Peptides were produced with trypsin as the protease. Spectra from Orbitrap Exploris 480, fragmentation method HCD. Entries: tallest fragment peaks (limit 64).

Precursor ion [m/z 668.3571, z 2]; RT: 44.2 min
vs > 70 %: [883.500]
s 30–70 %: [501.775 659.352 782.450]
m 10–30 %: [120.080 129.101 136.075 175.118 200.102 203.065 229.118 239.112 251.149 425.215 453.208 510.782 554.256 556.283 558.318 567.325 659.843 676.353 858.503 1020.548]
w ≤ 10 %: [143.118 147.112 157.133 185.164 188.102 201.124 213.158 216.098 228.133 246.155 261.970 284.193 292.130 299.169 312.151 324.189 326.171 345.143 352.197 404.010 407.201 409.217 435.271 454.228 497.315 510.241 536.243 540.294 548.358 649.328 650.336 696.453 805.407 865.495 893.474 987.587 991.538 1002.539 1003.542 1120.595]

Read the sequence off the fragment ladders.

Charge 2+ and m/z 668.3571 put the neutral mass of the precursor at 1334.700 Da.

y series, read from the C-terminus, starting from water plus a proton (19.018):
y1 175.118: +156.100 = R
y2 246.155: +71.037 = A
y3 409.217: +163.062 = Y
y4 556.283: +147.066 = F
y6 782.450: +226.167 = a gap consistent with L/I + L/I
y7 883.500: +101.050 = T
y8 1020.548: +137.048 = H
Gap between the last y ion and the whole peptide (MH+): 315.16 = an unassigned stretch

b-ion series, N-terminus onward, starting at 1.007 (a proton):
b2 203.065: +202.058 = tentatively A + M, or D + S, order unknown
b4 453.208: +250.143 = tentatively H + L/I, order unknown
b5 554.256: +101.048 = T

b 203.065 plus y 1020.548 differs from the neutral mass plus two protons by 113.10 = L/I

The steps fix [gap 202.058]LHT[gap 226.167]FYAR, where a mass stands for residues that they leave open. Any L could be I.

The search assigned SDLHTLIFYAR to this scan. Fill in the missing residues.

The gap of 202.058 is SD, calculated 202.059.
The gap of 226.167 is LI, calculated 226.168.
Calculated mass 1334.698 Da; observed 1334.700 Da.

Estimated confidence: confident, 99%
Peak identities:
175.118,y1 +R
246.155,y2 +A
409.217,y3 +Y
556.283,y4 +F
782.450,y6 +LI
883.500,y7 +T
1020.548,y8 +H
510.782,y8++
567.325,y9++ +L
203.065,b2 +SD
453.208,b4 +LH
554.256,b5 +T
865.495,y7-H2O
1002.539,y8-H2O
501.775,y8-H2O++
558.318,y9-H2O++
536.243,b5-H2O
649.328,b6-H2O
425.215,a4
659.352,parent-H2O++
659.843,parent-NH3++
201.124,int DL-CO
229.118,int DL
239.112,int HT
251.149,int LH
352.197,int LHT
120.080,imm F
136.075,imm Y